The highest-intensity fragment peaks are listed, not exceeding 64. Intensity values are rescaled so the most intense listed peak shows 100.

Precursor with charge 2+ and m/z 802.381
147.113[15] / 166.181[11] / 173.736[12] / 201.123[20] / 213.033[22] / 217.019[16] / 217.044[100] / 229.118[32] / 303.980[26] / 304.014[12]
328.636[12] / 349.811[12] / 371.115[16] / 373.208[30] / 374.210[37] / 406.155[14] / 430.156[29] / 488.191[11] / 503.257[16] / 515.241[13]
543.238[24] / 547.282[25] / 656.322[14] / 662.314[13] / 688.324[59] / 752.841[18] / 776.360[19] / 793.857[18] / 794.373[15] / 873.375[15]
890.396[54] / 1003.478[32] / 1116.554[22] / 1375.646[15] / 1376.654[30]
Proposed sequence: VEGSDLLNNDERDK
Certainty: 0.99
Modified residues: none | Formula: C64H106N20O28 | Intensity explained: 44% | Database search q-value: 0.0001 | Taxon: Danio rerio | Observed mass: 1602.747 Da
Assigned peaks:
147.113[15] (y1) / 166.181[11] (unassigned) / 173.736[12] (unassigned) / 201.123[20] (a2) / 213.033[22] (unassigned) / 217.019[16] (unassigned) / 217.044[100] (unassigned) / 229.118[32] (b2) / 303.980[26] (unassigned) / 304.014[12] (unassigned)
328.636[12] (unassigned) / 349.811[12] (unassigned) / 371.115[16] (unassigned) / 373.208[30] (unassigned) / 374.210[37] (unassigned) / 406.155[14] (unassigned) / 430.156[29] (unassigned) / 488.191[11] (b5) / 503.257[16] (unassigned) / 515.241[13] (unassigned)
543.238[24] (unassigned) / 547.282[25] (y4) / 656.322[14] (unassigned) / 662.314[13] (y5) / 688.324[59] (y12(2+)) / 752.841[18] (y13(2+)) / 776.360[19] (y6) / 793.857[18] (p-NH3(2+)) / 794.373[15] (unassigned) / 873.375[15] (y7-NH3)
890.396[54] (y7) / 1003.478[32] (y8) / 1116.554[22] (y9) / 1375.646[15] (y12) / 1376.654[30] (unassigned)

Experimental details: In terms of species, the sample is from Danio rerio. Conditions of this sample: material: photoreceptor outer segments (retina); genotype: bbs1 knockout; time: adult, 5 months; extract: sucrose gradient enriched outer segments. Proteins were cut into peptides with trypsin. The instrument in this experiment was Q Exactive HF; ions were fragmented by HCD.